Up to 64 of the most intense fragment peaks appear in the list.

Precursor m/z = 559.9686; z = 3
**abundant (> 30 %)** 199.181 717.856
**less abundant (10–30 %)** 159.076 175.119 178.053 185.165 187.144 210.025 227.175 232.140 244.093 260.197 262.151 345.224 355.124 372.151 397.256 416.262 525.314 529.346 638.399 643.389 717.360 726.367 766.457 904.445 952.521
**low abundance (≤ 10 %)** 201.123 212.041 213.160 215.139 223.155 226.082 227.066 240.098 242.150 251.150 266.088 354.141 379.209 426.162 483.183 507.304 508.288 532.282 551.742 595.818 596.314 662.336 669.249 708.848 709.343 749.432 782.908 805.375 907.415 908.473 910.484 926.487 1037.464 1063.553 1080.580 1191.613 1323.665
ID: LIQDQQE(+57.02)QIQHLK
How sure: probable, 90%
Chemical formula: C72H120N22O24 | Measured neutral mass: 1676.884 Da | Order not fixed by the main ion series: D4-Q5, L12-K13
Fragment ions:
ion	m/z
a2	199.18
HL-CO internal	223.16
b2	227.18
IQ internal	242.15
QD internal	244.09
HL internal	251.15
y2	260.20
QDQ internal	372.15
IQH internal	379.21
y3	397.26
y4-H2O	507.30
y4-NH3	508.29
y4	525.31
y8-NH3++	532.28
y9-H2O++	595.82
y9-NH3++	596.31
y5	638.40
y10++	662.34
y11-H2O++	717.36
y11-NH3++	717.86
y6-NH3	749.43
y6	766.46
y12++	782.91
y7	952.52
y8-NH3	1063.55
y8	1080.58
y9-NH3	1191.61
y10	1323.67

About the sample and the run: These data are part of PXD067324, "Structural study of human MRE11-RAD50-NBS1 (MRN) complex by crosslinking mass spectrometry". Biological source: Homo sapiens. The sample: material: purified recombinant MRN complex with ATM and DNA; strain: Expi293F (expression host); treatment: BS3 crosslinking with 80 bp dsDNA, ATP and ATM; extract: in-gel trypsin digest. Enzyme: trypsin. The measurements were made on Orbitrap Exploris 480. Charge deconvolution was applied to those fragments whose charge was readable.